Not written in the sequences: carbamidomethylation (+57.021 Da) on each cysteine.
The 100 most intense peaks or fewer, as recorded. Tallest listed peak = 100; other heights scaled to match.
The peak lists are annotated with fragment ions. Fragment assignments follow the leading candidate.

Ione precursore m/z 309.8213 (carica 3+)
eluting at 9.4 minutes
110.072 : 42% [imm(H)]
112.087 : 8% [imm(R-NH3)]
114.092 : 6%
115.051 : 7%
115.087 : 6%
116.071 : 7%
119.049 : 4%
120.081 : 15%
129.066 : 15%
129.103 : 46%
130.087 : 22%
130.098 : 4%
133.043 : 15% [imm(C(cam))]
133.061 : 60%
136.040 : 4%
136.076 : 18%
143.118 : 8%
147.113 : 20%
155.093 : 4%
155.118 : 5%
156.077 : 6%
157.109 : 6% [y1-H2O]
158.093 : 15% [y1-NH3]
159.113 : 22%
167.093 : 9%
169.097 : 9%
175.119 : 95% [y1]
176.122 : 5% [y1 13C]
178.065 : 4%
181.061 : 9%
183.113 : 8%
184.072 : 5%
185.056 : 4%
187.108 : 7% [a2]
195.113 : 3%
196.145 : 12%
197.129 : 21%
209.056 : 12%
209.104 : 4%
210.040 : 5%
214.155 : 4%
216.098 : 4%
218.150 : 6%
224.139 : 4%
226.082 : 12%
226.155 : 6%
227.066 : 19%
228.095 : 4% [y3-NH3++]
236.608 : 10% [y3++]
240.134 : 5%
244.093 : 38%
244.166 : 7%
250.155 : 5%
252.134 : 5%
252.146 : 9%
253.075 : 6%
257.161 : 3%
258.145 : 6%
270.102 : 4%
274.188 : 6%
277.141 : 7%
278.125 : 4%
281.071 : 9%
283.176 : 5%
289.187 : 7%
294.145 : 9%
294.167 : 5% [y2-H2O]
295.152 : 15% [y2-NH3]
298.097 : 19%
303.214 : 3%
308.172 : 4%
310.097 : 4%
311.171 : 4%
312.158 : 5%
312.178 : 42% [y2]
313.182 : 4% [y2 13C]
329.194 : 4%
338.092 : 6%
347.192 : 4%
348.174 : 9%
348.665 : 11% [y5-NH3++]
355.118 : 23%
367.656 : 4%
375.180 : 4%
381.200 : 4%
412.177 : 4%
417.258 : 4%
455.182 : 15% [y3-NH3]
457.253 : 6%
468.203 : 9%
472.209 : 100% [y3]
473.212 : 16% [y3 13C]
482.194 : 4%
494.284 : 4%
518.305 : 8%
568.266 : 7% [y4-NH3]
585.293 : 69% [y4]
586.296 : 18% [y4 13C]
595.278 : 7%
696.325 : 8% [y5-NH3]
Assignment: VDQICHR (prob. 95%)
Modified residues: only the fixed ones
Monoisotopic mass: 926.4392 Da
Precursor mass error: +3.1 ppm
Share of listed intensity explained: 42%
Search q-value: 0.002
Protein's organism: Mus musculus
Measured neutral mass: 926.442 Da
Stretches of unproven order: V1-Q3

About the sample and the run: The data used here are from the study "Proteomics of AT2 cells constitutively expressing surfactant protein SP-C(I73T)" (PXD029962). Sample organism: Mus musculus. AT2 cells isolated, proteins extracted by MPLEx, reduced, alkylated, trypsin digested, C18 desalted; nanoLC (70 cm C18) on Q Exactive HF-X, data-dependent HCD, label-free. Sample conditions: strain: C57BL/6J; material: isolated lung alveolar type 2 cells; genotype: wild type (WT/CreERT). Digestion: trypsin. The fragmentation method was HCD.